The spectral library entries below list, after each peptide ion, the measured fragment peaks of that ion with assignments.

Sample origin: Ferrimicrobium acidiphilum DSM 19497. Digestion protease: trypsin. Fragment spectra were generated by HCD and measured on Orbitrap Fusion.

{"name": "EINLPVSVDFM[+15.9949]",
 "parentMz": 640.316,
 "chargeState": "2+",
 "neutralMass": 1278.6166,
 "MZ": [120.081, 159.113, 166.053, 169.134, 173.382, 197.129, 200.140, 215.139, 225.123, 228.135, 243.134, 249.124, 266.151, 284.161, 296.122, 302.132, 313.122, 339.167, 355.234, 357.177, 365.221, 369.215, 383.226, 393.120, 410.139, 424.255, 428.148, 442.265, 452.251, 459.224, 470.263, 480.249, 498.258, 614.250, 645.328, 746.375, 792.359, 810.374, 880.897, 1240.743],
 "int": [14, 7, 100, 10, 18, 28, 9, 31, 22, 11, 13, 9, 10, 8, 7, 11, 65, 81, 7, 69, 18, 9, 13, 7, 13, 16, 25, 12, 12, 9, 21, 10, 51, 19, 19, 16, 11, 63, 10, 9],
 "ion": ["imm. F", "", "y1", "internal PV-CO", "", "internal PV", "internal IN-CO", "a2", "b2-H2O", "internal IN", "b2", "y2-CH4SO", "internal PVS-H2O", "internal PVS", "", "internal SVD", "y2", "b3-H2O", "", "b3", "", "", "internal PVSV", "", "y3-H2O", "internal NLPV", "y3", "a4", "b4-H2O", "", "b4", "", "internal PVSVD", "y5", "internal PVSVDF", "y7-CH4SO", "y7-H2O", "y7", "", ""]}
Estimated probability: 0.99

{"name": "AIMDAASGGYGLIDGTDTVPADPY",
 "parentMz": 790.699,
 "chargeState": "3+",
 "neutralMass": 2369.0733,
 "MZ": [157.134, 173.407, 185.129, 279.134, 284.125, 389.141, 394.162, 431.196, 456.213, 460.188, 472.172, 490.177, 502.230, 562.251, 571.238, 573.270, 589.253, 660.311, 661.316, 774.347, 837.369, 858.360, 905.439, 923.392, 937.410, 971.447, 976.433, 994.427, 1036.472, 1089.495, 1107.511, 1119.499, 1134.505, 1190.555, 1202.573, 1218.556, 1220.585, 1263.542, 1335.617, 1336.642],
 "int": [7, 6, 6, 100, 43, 3, 16, 6, 3, 6, 5, 3, 7, 70, 9, 10, 5, 5, 8, 7, 4, 4, 3, 4, 9, 6, 6, 19, 7, 7, 17, 3, 5, 3, 5, 5, 9, 4, 4, 3],
 "ion": ["a2", "", "b2", "y2", "internal PAD", "", "y3", "b4", "", "", "", "", "b5", "y5", "", "b6", "", "b7", "y6", "b9", "", "", "", "", "b10", "", "b11-H2O", "b11", "", "b12-H2O", "b12", "", "", "", "b13-H2O", "", "b13", "", "b14", ""]}
Estimated probability: 0.99

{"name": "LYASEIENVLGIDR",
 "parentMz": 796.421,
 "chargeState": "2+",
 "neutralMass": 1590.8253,
 "MZ": [136.075, 142.661, 151.540, 173.392, 214.061, 216.424, 231.097, 246.076, 249.161, 277.156, 288.171, 309.917, 317.280, 460.252, 483.789, 484.301, 619.869, 786.445, 888.468, 915.492, 1028.579, 1029.558, 1103.535, 1157.615, 1160.579, 1244.649, 1245.633, 1315.685],
 "int": [22, 10, 12, 100, 14, 13, 14, 15, 41, 35, 14, 14, 14, 20, 21, 17, 21, 19, 21, 59, 59, 28, 19, 31, 24, 83, 23, 69],
 "ion": ["imm. Y", "", "", "", "", "", "", "", "a2", "b2", "", "", "", "y4", "", "", "", "y7", "", "y8", "y9", "", "", "y10", "", "y11", "", "y12"]}
Estimated probability: 0.99

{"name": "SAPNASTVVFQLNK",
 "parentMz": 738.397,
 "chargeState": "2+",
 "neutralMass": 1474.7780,
 "MZ": [129.102, 131.081, 147.113, 159.076, 184.108, 212.103, 261.156, 283.141, 352.162, 370.173, 374.240, 423.200, 424.185, 441.210, 453.210, 471.221, 502.300, 552.279, 570.289, 632.843, 641.354, 649.369, 650.362, 650.854, 652.333, 659.364, 669.358, 694.882, 729.889, 748.437, 847.505, 944.487, 948.552, 999.563, 1035.585, 1057.570, 1106.621, 1220.664, 1231.633, 1317.716],
 "int": [2, 2, 1, 2, 1, 11, 4, 10, 2, 4, 4, 2, 1, 3, 2, 2, 5, 2, 3, 1, 6, 12, 9, 11, 1, 100, 3, 3, 1, 16, 10, 2, 15, 2, 27, 1, 18, 10, 2, 7],
 "ion": ["y1-H2O", "a2", "y1", "b2", "internal PN-CO", "internal PN", "y2", "internal APN", "b4-H2O", "b4", "y3", "b5-H2O", "b5-NH3", "b5", "", "internal PNAST", "y4", "", "internal PNASTV", "", "", "y5", "y12-H2O++", "y12-NH3++", "", "y12++", "", "y13++", "p-NH3++", "y6", "y7", "", "y8", "", "y9", "", "y10", "y11", "", "y12"]}
Estimated probability: 0.99